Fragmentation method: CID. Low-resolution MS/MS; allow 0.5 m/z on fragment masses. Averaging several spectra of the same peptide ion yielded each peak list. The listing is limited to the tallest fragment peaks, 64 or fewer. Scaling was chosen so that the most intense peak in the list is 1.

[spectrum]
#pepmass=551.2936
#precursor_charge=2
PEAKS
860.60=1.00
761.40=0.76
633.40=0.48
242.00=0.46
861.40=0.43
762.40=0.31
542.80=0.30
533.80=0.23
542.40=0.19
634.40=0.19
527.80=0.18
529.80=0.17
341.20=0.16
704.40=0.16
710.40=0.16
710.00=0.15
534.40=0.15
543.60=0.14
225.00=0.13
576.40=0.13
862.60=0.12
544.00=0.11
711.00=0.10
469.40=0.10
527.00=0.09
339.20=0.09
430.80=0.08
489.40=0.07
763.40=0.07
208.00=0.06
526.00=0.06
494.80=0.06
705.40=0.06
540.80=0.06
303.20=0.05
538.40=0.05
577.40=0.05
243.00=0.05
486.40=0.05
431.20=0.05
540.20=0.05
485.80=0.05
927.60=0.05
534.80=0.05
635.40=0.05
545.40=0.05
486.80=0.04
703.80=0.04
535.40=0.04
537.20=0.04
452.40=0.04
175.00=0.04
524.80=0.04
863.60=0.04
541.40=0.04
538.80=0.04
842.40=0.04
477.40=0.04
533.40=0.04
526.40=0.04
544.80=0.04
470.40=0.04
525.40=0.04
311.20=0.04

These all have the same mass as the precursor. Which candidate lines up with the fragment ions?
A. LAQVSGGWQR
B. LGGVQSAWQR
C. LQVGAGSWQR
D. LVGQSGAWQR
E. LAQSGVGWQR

C = LQVGAGSWQR. Matched b and y ions per candidate: 5 for A, 6 for B, 15 for C, 7 for D and 5 for E.

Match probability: 0.99
Annotation:
860.60  y8
761.40  y7
633.40  y5
242.00  b2
861.40  y8 iso1
762.40  y7 iso1
542.40  p-H2O(2+)
634.40  y5 iso1
341.20  b3
704.40  y6
225.00  b2-NH3
576.40  y4
469.40  b5
430.80  y8(2+)
489.40  y3
705.40  y6 iso1
303.20  y2
577.40  y4 iso1
927.60  b9
452.40  b5-NH3
175.00  y1
842.40  y8-H2O
526.40  b6
470.40  b5 iso1